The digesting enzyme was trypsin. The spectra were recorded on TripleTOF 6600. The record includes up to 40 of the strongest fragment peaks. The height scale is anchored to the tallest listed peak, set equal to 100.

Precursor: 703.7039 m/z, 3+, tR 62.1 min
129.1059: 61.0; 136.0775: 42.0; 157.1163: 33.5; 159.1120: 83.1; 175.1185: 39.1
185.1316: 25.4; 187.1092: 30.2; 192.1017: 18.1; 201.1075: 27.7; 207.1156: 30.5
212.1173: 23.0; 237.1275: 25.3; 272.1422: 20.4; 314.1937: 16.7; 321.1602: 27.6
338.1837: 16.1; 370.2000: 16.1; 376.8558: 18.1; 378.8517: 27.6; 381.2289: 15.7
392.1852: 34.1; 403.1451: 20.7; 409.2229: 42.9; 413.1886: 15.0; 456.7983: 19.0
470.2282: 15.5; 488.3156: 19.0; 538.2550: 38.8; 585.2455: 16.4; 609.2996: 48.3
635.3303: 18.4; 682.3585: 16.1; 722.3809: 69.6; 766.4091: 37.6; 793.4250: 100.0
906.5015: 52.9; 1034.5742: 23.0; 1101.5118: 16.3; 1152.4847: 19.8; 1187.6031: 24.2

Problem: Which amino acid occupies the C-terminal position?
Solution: That is arginine (R).

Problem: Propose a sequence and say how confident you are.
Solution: YTKLEPNTGAQLALAEAYR [secure, 99%]

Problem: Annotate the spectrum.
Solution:
Y immonium: 136.0775
y1: 175.1185
a2: 237.1275
y2-NH3: 321.1602
y2: 338.1837
y3-NH3: 392.1852
y3: 409.2229
y4: 538.2550
y5: 609.2996
b5: 635.3303
y6: 722.3809
y7: 793.4250
y8: 906.5015
y9: 1034.5742

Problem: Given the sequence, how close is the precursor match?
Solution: Theoretical m/z = 703.7040, thus error = -0.2 ppm.

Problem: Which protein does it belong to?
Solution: Phosphoribosylformylglycinamidine synthase subunit PurL (purL, Q8NMI5), residues 481 to 499.

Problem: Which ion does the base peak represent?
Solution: m/z 793.4250 corresponds to y7, i.e. the last 7 residues (ALAEAYR), charge 1+.